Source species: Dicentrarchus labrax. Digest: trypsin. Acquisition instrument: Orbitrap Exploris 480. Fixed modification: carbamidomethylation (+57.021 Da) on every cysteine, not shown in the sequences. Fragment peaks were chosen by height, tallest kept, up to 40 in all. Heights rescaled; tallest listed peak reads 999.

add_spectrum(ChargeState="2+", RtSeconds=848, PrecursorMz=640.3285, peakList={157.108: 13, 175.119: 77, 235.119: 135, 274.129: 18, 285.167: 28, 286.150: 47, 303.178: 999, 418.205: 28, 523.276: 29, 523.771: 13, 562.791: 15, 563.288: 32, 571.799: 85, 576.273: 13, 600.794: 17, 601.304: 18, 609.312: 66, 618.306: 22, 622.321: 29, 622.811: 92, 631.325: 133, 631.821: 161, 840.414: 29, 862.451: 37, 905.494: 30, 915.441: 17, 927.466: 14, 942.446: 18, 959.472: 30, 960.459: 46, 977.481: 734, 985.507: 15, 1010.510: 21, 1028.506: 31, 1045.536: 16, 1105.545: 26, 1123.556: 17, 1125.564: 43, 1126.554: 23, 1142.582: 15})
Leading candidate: HPTGLRAEDQR 0.99
Modifications: none
Chemical formula: C52H86N20O18
Precursor mass error: -0.4 ppm
Share of listed intensity explained: 86%
Cleavages seen: 5 of 10
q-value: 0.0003
From protein: Plasma retinol-binding protein II (RETB1, E6ZHA0)
Position in protein: 155-165
Precursor neutral mass: 1278.642 Da
Annotation: y1-H2O 157.108, y1 175.119, b2 235.119, y2-H2O 285.167, y2-NH3 286.150, y2 303.178, y3 418.205, y9^2 523.276, y10-H2O^2 562.791, y10-NH3^2 563.288, y10^2 571.799, parent-H2O^2 631.325, parent-NH3^2 631.821, b8 862.451, y8-NH3 927.466, b9-H2O 959.472, b9-NH3 960.459, b9 977.481, y9-NH3 1028.506, y9 1045.536, b10 1105.545, y10-NH3 1125.564, y10 1142.582